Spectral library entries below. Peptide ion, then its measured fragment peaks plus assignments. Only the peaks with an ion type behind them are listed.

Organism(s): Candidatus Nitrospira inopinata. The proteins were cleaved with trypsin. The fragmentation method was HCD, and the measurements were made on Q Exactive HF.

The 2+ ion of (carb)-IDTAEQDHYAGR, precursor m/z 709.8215
603.30;100 "y5"
129.10;86 "a1"
975.43;79 "y8"
846.39;62 "y7"
1046.47;58 "y9"
574.26;54 "y10^2+"
466.24;53 "y4"
631.78;52 "y11^2+"
157.10;51 "b1"
718.33;49 "y6"
303.18;45 "y3"
272.12;45 "b2"
355.16;44 "b3-H2O"
110.07;42 "immonium H"
1262.54;36 "y11"
175.12;34 "y1"
426.20;32 "b4-H2O"
232.14;32 "y2"
523.74;30 "y9^2+"
1147.52;30 "y10"
479.21;24 "y8-H2O^2+"
373.17;23 "b3"
488.22;20 "y8^2+"
701.31;17 "b6"
622.77;17 "b11^2+"
173.09;16 "TA internal"
829.36;16 "y7-NH3"
415.18;15 "y7-NH3^2+"
189.09;15 "DT-CO internal"
565.26;14 "y10-H2O^2+"
957.42;13 "y8-H2O"
417.16;10 "DTAE internal"
329.15;9 "AEQ internal"
199.07;9 "DT-H2O internal"
201.09;9 "AE internal"
145.10;8 "TA-CO internal"
217.08;8 "DT internal"
423.70;8 "y7^2+"
444.21;8 "b4"
414.69;7 "y7-H2O^2+"
345.18;7 "a3"
1245.52;7 "y11-NH3"
Estimated confidence: highly likely

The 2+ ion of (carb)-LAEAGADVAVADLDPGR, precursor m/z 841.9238
329.19;100 "y3"
357.18;29 "b3"
228.13;23 "b2"
913.47;22 "y9"
485.24;17 "b5"
428.22;17 "b4"
743.37;16 "y7"
175.12;15 "y1"
1255.63;15 "y13"
157.10;15 "b1"
127.09;13 "PG-CO internal"
201.09;13 "AE internal"
1127.57;12 "y11"
129.10;12 "a1"
1012.54;9 "y10"
557.31;8 "y5"
1326.67;7 "y14"
671.30;7 "b7"
556.27;7 "b6"
672.34;7 "y6"
315.13;7 "AGAD internal"
272.12;6 "AEA internal"
1198.61;6 "y12"
770.37;5 "b8"
312.17;5 "y3-NH3"
444.22;4 "y4"
895.46;4 "y9-H2O"
244.09;3 "GAD internal"
232.14;3 "y2"
155.08;2 "PG internal"
173.09;2 "AE-CO internal"
Estimated confidence: highly likely